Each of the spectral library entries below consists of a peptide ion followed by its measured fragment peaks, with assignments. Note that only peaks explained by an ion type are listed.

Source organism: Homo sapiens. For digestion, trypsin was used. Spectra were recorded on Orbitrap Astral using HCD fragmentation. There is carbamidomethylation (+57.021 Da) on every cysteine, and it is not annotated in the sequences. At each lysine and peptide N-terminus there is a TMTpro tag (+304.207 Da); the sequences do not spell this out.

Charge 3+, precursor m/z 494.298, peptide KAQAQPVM
150.058 11 y(1)
169.133 44 int PV-CO
197.128 17 int PV
200.103 5 int AQ
249.128 4 y(2)
346.179 11 y(3)
369.262 16 b(1)^2
404.781 34 b(2)^2
460.296 4 b(3)-NH3^2
468.809 71 b(3)^2
504.328 60 b(4)^2
559.842 3 b(5)-NH3^2
568.358 100 b(5)^2
616.884 3 b(6)^2
666.416 23 b(7)^2
Conf.: 99%

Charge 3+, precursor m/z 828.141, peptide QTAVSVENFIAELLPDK
120.080 28 immonium F
211.146 5 int LP
227.174 6 int LL
244.095 8 int EN
314.173 5 int IAE
433.270 6 b(1)
451.319 22 y(1)
566.350 5 y(2)
577.363 7 a(3)
605.365 10 b(3)
663.397 100 y(3)
676.432 8 a(4)
704.426 34 b(4)
773.448 11 b(5)-H2O
774.437 7 b(5)-NH3
776.486 17 y(4)
791.459 20 b(5)
862.529 8 a(6)
872.513 7 b(6)-H2O
890.538 13 b(6)
1133.611 11 b(8)
1280.675 6 b(9)
Conf.: 99%

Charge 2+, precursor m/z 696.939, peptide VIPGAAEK
155.080 3 int PG
226.117 5 int PGA
297.155 8 int PGAA
305.213 16 tag ion
376.287 26 a(1)
404.281 100 b(1)
451.320 22 y(1)
489.369 11 a(2)
517.366 90 b(2)
580.361 11 y(2)
651.400 9 y(3)
722.438 8 y(4)
742.480 6 b(5)
779.457 11 y(5)
858.497 5 y(6)-H2O
876.511 100 y(6)
942.568 5 b(7)
989.592 12 y(7)
Conf.: 99%